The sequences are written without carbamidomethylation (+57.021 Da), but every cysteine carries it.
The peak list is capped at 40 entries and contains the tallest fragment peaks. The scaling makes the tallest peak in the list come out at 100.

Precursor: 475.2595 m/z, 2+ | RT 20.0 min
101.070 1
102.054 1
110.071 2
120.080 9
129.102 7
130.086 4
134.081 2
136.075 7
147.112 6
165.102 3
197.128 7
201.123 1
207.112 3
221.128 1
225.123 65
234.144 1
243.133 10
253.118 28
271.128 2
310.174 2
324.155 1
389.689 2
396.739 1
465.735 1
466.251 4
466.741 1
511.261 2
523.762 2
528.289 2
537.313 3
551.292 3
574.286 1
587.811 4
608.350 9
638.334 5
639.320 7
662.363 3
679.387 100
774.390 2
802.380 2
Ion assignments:
m/z 147.112: y_1
m/z 537.313: y_4
m/z 608.350: y_5
m/z 679.387: y_6
m/z 396.739: y_7^2+
m/z 271.128: b_2
m/z 129.102: y_1-H2O
m/z 130.086: y_1-NH3
m/z 201.123: y_2-NH3
m/z 662.363: y_6-NH3
m/z 253.118: b_2-H2O
m/z 324.155: b_3-H2O
m/z 243.133: a_2
m/z 466.251: precursor-H2O^2+
m/z 466.741: precursor-NH3^2+
m/z 136.075: Imm-Y
Peptide call: [Acetyl]-DIAAYRAK (0.99)
Modifications: acetylation on the N-terminus
Elemental formula: C42H68N12O13
Precursor mass error: +1.6 ppm
Intensity explained: 59%
Precursor neutral mass: 948.504 Da
Order not shown by the fragments: Y5-A7

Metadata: In terms of species, the sample is from Homo sapiens. Digestion: trypsin. MS2 fragmentation method: HCD.